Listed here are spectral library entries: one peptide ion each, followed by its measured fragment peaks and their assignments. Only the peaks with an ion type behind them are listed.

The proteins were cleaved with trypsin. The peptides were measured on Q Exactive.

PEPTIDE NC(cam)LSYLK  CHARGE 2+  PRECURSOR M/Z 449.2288
pk 84.082 24 Imm-K-NH3
pk 86.097 100 Imm-L/I
pk 87.056 18 a1
pk 129.103 42 y1-H2O
pk 130.087 25 y1-NH3
pk 133.043 5 Imm-C(cam)
pk 136.076 71 Imm-Y
pk 147.113 44 y1
pk 258.055 4 b2-NH3
pk 260.197 13 y2
pk 275.081 5 b2
pk 346.177 4 internal LSY-H2O
pk 364.187 3 internal LSY
pk 423.260 5 y3
pk 510.293 21 y4
pk 623.378 5 y5
Confidence in the match: 95%

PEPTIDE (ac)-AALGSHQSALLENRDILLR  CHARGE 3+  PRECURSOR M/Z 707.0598
pk 157.097 17 a2
pk 158.092 21 y1-NH3
pk 167.081 6 b2-H2O
pk 175.119 88 y1
pk 185.092 100 b2
pk 242.150 20 internal ALG
pk 270.181 45 a3
pk 271.176 8 y2-NH3
pk 280.165 5 b3-H2O
pk 298.176 37 b3
pk 355.197 26 b4
pk 450.275 8 y7(2+)
pk 481.244 7 b10-NH3(2+)
pk 514.371 41 y4
pk 770.943 8 y13(2+)
pk 794.374 15 b8
pk 839.470 7 y14(2+)
pk 882.986 6 y15(2+)
pk 899.542 6 y7
pk 911.500 30 y16(2+)
pk 968.041 5 y17(2+)
Confidence in the match: 99%

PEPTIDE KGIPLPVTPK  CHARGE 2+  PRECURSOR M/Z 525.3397
pk 74.061 3 Imm-T
pk 84.082 100 Imm-K-NH3
pk 86.097 57 Imm-L/I
pk 101.108 9 a1
pk 129.103 50 y1-H2O
pk 130.086 13 y1-NH3
pk 147.113 21 y1
pk 168.113 6 b2-H2O
pk 169.098 8 b2-NH3
pk 186.124 16 b2
pk 226.155 7 y2-H2O
pk 244.166 34 y2
pk 271.213 11 a3
pk 280.166 7 internal PVT-H2O
pk 281.198 12 b3-H2O
pk 282.181 6 b3-NH3
pk 298.177 7 internal PVT
pk 299.208 16 b3
pk 345.214 8 y3
pk 508.314 11 internal PLPVT
pk 509.347 3 b5
pk 523.323 3 y5-H2O
pk 541.336 23 y5
pk 705.465 2 b7
pk 751.472 32 y7
pk 921.576 2 y9
Confidence in the match: 99%

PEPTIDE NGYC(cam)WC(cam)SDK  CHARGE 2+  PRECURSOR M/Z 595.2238
pk 84.082 21 Imm-K-NH3
pk 87.056 16 a1
pk 88.040 42 Imm-D
pk 129.102 37 y1-H2O
pk 130.087 7 y1-NH3
pk 133.043 19 Imm-C(cam)
pk 136.076 100 Imm-Y
pk 144.077 6 a2
pk 147.113 24 y1
pk 172.072 15 b2
pk 262.140 9 y2
pk 318.109 6 b3-NH3
pk 335.135 6 b3
pk 509.203 9 y4
pk 695.283 16 y5
pk 855.312 18 y6
Confidence in the match: 99%

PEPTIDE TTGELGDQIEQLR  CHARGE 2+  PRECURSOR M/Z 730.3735
pk 101.072 2 Imm-Q
pk 102.055 4 Imm-E
pk 131.082 1 internal TG-CO
pk 141.066 4 internal TG-H2O
pk 158.092 1 y1-NH3
pk 159.076 16 internal TG
pk 171.113 1 internal LG
pk 175.108 40 a2
pk 175.119 22 y1
pk 185.092 18 b2-H2O
pk 187.071 20 internal GE
pk 203.103 36 b2
pk 215.139 3 internal EL-CO
pk 216.098 1 internal DQ-CO
pk 225.123 3 internal EL-H2O
pk 242.113 25 b3-H2O
pk 243.134 6 internal EL
pk 244.092 2 internal DQ
pk 260.124 10 b3
pk 270.108 2 internal TGE-H2O
pk 286.139 3 internal LGD
pk 288.119 15 internal TGE
pk 288.203 10 y2
pk 300.155 10 internal GEL
pk 301.114 3 internal GDQ
pk 357.177 2 internal DQI
pk 361.172 9 a4
pk 371.156 13 b4-H2O
pk 371.193 1 internal QIE
pk 389.167 20 b4
pk 399.234 3 y3-NH3
pk 401.202 2 internal TGEL
pk 414.198 3 internal LGDQ
pk 416.261 19 y3
pk 474.255 4 a5
pk 484.240 6 b5-H2O
pk 502.251 3 b5
pk 541.262 1 b6-H2O
pk 545.304 29 y4
pk 658.388 24 y5
pk 768.436 3 y6-H2O
pk 769.417 5 y6-NH3
pk 786.447 28 y6
pk 884.449 1 y7-NH3
pk 901.474 18 y7
pk 941.467 4 y8-NH3
pk 958.495 100 y8
pk 1071.579 42 y9
pk 1182.609 1 y10-H2O
pk 1200.620 5 y10
pk 1257.644 34 y11
Confidence in the match: 99%